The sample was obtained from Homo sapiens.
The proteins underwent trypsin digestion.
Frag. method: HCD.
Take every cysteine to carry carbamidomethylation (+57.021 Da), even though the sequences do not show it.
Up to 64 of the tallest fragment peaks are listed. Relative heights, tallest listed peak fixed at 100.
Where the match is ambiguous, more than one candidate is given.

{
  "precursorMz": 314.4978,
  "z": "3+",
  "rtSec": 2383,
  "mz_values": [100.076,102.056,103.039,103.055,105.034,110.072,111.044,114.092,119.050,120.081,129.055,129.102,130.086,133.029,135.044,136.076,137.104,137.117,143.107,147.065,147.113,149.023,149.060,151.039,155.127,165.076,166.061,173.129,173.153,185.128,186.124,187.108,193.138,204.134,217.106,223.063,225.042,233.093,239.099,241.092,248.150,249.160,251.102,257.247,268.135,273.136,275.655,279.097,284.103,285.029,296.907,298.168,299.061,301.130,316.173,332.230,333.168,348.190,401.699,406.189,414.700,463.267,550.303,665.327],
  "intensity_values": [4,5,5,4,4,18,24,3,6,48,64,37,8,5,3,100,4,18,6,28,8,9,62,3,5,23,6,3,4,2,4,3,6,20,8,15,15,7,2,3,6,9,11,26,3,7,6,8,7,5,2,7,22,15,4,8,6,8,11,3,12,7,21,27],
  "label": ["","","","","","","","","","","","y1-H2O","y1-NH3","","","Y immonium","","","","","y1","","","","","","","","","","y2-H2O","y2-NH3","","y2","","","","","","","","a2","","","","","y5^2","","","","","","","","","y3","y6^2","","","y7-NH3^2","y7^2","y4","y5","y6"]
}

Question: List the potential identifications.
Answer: LYDSMKGK
Reliability: 99%
Also possible: n/a

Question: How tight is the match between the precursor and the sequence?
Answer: Calc. m/z 314.4969, error +2.9 ppm.